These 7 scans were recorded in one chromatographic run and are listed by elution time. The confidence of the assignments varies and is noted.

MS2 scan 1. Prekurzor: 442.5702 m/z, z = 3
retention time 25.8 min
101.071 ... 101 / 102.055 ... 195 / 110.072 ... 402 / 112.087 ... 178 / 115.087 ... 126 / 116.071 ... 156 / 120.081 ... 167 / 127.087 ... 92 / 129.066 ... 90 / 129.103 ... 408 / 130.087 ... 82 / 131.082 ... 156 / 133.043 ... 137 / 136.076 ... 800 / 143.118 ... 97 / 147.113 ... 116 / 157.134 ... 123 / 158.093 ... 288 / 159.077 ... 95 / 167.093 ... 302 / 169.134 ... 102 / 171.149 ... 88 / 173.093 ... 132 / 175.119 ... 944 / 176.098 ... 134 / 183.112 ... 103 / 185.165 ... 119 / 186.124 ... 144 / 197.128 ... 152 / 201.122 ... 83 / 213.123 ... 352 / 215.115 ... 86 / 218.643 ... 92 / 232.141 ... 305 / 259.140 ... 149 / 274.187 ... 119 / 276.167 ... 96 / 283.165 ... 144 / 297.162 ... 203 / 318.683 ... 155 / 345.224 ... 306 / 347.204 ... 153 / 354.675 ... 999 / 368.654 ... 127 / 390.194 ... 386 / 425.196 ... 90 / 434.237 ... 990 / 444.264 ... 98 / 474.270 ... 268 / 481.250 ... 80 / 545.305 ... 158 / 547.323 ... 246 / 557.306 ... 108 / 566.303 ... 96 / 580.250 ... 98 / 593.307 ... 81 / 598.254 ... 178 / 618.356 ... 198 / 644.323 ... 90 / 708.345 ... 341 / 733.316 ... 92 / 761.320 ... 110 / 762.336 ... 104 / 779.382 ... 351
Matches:
1. (+57.02)-HRLEDAISATR	60%
2. H(+57.02)RLEDAISATR	15%
Identified fragments (best match):
- 354.675: b5 2+
- 434.237: y4
- 175.119: y1
- 110.072: imm. H
- 390.194: b6 2+
- 779.382: b6
- 708.345: b5
- 167.093: a1
- 158.093: y1-NH3
- 547.323: y5
- 297.162: b4 2+
- 618.356: y6
- 102.055: imm. E
- 112.087: imm. R-NH3
- 131.082: internal-SA-CO
- 347.204: y3
- 259.140: y2-NH3
- 176.098: b2 2+
- 173.093: internal-AT
- 557.306: y10-H2O 2+
- 183.112: internal-IS-H2O
- 276.167: y2
- 159.077: internal-SA
- 201.122: internal-IS
- 481.250: b8-H2O 2+

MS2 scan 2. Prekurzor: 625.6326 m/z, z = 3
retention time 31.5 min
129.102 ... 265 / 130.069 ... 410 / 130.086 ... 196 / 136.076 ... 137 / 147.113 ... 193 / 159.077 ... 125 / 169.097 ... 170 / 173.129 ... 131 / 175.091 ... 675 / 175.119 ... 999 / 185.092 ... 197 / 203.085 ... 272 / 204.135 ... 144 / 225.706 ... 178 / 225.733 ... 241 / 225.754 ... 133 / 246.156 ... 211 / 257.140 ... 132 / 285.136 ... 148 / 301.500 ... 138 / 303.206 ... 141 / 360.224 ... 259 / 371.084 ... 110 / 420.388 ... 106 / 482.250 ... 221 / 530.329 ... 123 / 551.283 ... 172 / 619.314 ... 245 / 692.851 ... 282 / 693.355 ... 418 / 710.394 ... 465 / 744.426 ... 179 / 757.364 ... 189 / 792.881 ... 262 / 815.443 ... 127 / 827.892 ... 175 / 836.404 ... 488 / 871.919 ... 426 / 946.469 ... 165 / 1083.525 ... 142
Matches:
1. MASAEFHHFEQLRDR at M+1	80%
2. MASAEFHHFEQIRDR at M+1	15%
Identified fragments (best match):
- 175.119: y1
- 175.091: a2
- 836.404: y13 2+
- 871.919: y14 2+
- 693.355: y10 2+ isotope
- 692.851: y10 2+
- 203.085: b2
- 792.881: b13 2+
- 619.314: y9 2+
- 482.250: y7 2+
- 757.364: y11 2+
- 827.892: y13-NH3 2+
- 946.469: y7-NH3
- 285.136: internal-FH
- 1083.525: y8-NH3
- 257.140: internal-FH-CO
- 159.077: internal-AS

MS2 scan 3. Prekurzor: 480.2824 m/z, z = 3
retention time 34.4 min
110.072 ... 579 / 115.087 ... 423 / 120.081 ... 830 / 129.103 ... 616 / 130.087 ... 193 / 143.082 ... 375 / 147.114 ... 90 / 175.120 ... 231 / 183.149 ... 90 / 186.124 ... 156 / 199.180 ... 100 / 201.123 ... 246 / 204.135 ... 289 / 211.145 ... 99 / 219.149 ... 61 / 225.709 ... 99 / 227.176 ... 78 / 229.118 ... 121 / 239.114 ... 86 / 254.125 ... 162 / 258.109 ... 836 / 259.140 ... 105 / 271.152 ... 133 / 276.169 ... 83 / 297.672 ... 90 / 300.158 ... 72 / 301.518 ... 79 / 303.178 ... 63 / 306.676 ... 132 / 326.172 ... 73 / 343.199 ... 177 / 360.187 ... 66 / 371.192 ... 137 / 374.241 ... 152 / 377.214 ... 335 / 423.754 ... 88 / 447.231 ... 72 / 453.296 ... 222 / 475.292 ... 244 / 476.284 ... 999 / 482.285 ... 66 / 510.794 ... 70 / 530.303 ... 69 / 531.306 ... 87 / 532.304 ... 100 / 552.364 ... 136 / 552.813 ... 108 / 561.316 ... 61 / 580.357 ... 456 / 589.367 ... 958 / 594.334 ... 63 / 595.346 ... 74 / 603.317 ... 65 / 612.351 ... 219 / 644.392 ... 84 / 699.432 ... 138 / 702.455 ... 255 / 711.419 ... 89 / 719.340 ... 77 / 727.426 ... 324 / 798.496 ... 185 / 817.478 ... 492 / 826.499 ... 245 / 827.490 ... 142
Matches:
1. NRPLVFVHTGIGK at M+1	90%
Monoisotopic mass: 1436.8252 Da
Share of listed intensity explained: 41%
From protein: Cob(I)yrinic acid a,c-diamide adenosyltransferase (cobO, A0ABY6I384)
Identified fragments:
- 120.081: imm. F
- 129.103: y1-H2O
- 110.072: imm. H
- 580.357: b5
- 727.426: b6
- 204.135: y2
- 826.499: b7
- 475.292: y5
- 612.351: y6
- 130.087: y1-NH3
- 798.496: a7
- 254.125: b2-NH3
- 186.124: y2-H2O
- 374.241: y4
- 699.432: a6
- 552.364: a5
- 271.152: b2
- 306.676: y6 2+
- 297.672: y6-H2O 2+
- 147.114: y1
- 711.419: y7
- 482.285: b8 2+
- 594.334: y6-H2O
- 561.316: b10 2+

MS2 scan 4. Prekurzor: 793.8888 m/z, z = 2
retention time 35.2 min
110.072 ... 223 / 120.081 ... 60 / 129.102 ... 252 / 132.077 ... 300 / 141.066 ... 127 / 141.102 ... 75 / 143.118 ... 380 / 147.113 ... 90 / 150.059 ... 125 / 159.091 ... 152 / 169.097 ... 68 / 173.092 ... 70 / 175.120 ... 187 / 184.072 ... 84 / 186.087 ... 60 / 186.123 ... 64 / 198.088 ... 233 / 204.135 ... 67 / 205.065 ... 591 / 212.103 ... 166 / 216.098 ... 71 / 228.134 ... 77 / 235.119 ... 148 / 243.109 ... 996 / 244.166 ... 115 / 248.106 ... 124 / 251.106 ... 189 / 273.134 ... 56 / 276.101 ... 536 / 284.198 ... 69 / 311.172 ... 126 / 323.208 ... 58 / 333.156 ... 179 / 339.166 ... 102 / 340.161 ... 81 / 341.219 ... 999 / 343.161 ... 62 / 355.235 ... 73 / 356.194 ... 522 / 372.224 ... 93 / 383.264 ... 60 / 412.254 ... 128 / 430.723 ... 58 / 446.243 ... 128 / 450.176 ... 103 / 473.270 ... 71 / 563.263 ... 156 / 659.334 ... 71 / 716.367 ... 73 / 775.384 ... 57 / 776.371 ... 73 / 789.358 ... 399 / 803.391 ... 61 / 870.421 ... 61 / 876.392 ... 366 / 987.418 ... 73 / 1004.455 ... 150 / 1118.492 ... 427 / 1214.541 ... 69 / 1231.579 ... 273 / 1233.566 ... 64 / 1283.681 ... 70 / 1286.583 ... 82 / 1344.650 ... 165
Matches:
1. (+57.02)-GQLLNQSPELRDC(+57.02)	65%
Identified fragments:
- 341.219: internal-LLN
- 243.109: b2
- 356.194: b3
- 1118.492: y9
- 789.358: y6
- 876.392: y7
- 1231.579: y10
- 1344.650: y11
- 563.263: y4
- 1004.455: y8
- 450.176: y3
- 339.166: b3-NH3
- 987.418: y8-NH3
- 355.235: internal-QLL
- 1214.541: y10-NH3

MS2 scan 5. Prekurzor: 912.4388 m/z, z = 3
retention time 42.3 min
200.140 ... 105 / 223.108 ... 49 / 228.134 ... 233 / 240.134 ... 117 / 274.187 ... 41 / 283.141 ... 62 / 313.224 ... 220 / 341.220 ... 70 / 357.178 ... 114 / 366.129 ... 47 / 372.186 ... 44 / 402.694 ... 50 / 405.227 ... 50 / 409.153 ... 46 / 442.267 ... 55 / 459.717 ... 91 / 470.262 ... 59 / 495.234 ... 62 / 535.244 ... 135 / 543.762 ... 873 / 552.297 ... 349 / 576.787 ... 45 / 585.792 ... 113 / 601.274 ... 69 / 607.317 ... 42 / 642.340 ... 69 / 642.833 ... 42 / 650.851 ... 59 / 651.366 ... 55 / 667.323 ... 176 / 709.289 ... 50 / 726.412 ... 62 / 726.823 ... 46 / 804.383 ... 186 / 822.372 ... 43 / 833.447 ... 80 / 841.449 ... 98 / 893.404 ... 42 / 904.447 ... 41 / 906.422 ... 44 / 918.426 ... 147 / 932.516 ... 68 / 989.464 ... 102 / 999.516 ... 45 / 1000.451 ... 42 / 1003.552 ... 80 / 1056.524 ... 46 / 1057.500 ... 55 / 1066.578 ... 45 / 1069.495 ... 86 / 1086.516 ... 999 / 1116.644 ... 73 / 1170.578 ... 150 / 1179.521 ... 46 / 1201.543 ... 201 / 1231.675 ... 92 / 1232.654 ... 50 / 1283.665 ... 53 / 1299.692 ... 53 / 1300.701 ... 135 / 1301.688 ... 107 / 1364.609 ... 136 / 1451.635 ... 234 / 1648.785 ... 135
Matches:
1. IGGIEKQDGTGNISYDPANHDFMVR at M+1	99%
Monoisotopic mass: 2733.2817 Da
Share of listed intensity explained: 79%
From protein: 2-oxoacid:acceptor oxidoreductase subunit alpha (OGH68_21405, A0ABY6I9T6)
Identified fragments:
- 1086.516: y9
- 543.762: y9 2+
- 552.297: y4
- 1451.635: y12
- 228.134: b3
- 313.224: a4
- 1201.543: y10
- 804.383: y6
- 667.323: y5
- 1170.578: b12
- 918.426: y7
- 1364.609: y11
- 535.244: y9-NH3 2+
- 1648.785: b16
- 357.178: internal-GGIE
- 585.792: b12 2+
- 200.140: a3
- 989.464: y8
- 841.449: b8
- 459.717: y7 2+
- 1069.495: y9-NH3
- 341.220: b4
- 642.340: b13 2+
- 601.274: y10 2+
- 283.141: internal-PAN
- 495.234: y8 2+
- 726.412: b7
- 470.262: b5
- 442.267: a5
- 1283.665: b13
- 405.227: y3
- 402.694: y6 2+
- 366.129: internal-SYD
- 1056.524: b11
- 576.787: b12-H2O 2+
- 999.516: b10
- 372.186: internal-KQD
- 906.422: p-NH3 3+
- 274.187: y2

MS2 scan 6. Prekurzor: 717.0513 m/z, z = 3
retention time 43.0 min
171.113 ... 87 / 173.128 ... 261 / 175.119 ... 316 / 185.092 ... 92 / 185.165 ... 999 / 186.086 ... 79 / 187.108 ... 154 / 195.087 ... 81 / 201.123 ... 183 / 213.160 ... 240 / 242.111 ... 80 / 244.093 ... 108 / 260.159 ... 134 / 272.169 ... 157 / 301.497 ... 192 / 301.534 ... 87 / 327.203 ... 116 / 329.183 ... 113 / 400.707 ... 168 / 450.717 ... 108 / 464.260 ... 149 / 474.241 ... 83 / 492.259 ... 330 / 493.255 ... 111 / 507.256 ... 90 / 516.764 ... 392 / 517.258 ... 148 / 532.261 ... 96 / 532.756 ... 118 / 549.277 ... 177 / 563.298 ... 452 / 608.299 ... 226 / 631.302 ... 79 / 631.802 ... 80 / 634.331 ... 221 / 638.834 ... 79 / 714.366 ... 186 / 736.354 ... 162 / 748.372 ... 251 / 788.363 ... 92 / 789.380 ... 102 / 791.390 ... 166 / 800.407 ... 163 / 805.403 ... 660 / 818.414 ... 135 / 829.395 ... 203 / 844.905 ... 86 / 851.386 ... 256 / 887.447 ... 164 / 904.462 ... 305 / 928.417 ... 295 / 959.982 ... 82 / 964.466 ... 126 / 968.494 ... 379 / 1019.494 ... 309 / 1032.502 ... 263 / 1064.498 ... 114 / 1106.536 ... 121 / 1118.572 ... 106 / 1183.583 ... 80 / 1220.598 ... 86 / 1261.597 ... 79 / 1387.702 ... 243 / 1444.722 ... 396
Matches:
1. VIPSGLHGPATVDVGNAGTVMR at M+1	99%
Monoisotopic mass: 2147.1157 Da
Share of listed intensity explained: 56%
From protein: 3-phosphoshikimate 1-carboxyvinyltransferase (aroA, A0ABY6IEF2)
Identified fragments:
- 185.165: a2
- 805.403: y8
- 563.298: y5
- 1444.722: y15
- 968.494: y20 2+
- 492.259: internal-PSGLH
- 175.119: y1
- 1019.494: y10
- 904.462: y9
- 173.128: internal-TV-CO
- 748.372: y7
- 1387.702: y14
- 213.160: b2
- 634.331: y6
- 201.123: internal-TV
- 549.277: internal-PSGLHG
- 791.390: y16 2+
- 887.447: y9-NH3
- 329.183: internal-AGTV
- 1118.572: y11
- 185.092: internal-PS
- 788.363: y8-NH3
- 171.113: internal-GL
- 959.982: y20-NH3 2+
- 195.087: internal-HG
- 186.086: internal-NA

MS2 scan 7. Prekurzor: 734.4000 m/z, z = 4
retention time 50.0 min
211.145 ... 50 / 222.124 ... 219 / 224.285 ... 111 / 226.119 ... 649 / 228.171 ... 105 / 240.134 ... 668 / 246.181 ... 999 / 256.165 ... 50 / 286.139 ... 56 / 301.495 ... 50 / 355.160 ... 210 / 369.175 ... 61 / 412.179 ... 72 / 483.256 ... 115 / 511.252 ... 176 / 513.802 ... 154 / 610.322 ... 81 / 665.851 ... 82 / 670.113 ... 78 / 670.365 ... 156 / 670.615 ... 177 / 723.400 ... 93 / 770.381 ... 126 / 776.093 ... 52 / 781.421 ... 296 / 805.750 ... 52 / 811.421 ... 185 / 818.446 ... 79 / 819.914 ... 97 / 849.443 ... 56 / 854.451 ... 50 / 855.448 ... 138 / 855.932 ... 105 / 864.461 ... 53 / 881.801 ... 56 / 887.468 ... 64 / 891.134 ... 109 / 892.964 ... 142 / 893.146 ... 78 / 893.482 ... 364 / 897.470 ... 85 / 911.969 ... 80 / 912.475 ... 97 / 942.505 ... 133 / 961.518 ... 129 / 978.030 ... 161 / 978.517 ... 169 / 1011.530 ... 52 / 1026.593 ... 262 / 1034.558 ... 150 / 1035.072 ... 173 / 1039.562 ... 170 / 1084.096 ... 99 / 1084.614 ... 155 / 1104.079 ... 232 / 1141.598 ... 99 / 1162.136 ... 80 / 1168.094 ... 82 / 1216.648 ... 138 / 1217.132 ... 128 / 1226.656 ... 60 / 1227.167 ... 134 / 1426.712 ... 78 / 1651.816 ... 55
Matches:
1. EKPQEGVVLAVGPGRFEN(+0.98)GERLPLDVK	90%
Monoisotopic mass: 2933.5611 Da
Precursor error: +3.3 ppm
Share of listed intensity explained: 51%
From protein: Co-chaperonin GroES (groES, A0ABY6IA13)
Identified fragments:
- 246.181: y2
- 240.134: b2-H2O
- 1026.593: y9
- 355.160: internal-PQE
- 670.615: y25 4+ 2nd isotope
- 511.252: internal-PQEGV
- 978.030: y18 2+
- 670.365: y25 4+ isotope
- 513.802: y9 2+
- 1034.558: y19 2+
- 892.964: y16 2+
- 855.448: y15-H2O 2+
- 1227.167: y23 2+ isotope
- 942.505: y17 2+
- 483.256: b4
- 855.932: y15-NH3 2+
- 228.171: y2-H2O
- 1084.096: y20 2+
- 897.470: b17 2+
- 610.322: internal-PQEGVV
- 1162.136: y22 2+
- 893.146: y25 3+
- 670.113: y25 4+
- 412.179: internal-PQEG
- 1226.656: y23 2+
- 849.443: b8-H2O
- 286.139: internal-EGV
- 864.461: y15 2+
- 256.165: internal-GVV

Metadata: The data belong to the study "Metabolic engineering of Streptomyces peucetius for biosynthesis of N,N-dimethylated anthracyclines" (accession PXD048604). Species of origin: Streptomyces peucetius subsp. caesius. Cleaved with trypsin. Fragmentation by HCD; spectra measured on Q Exactive HF.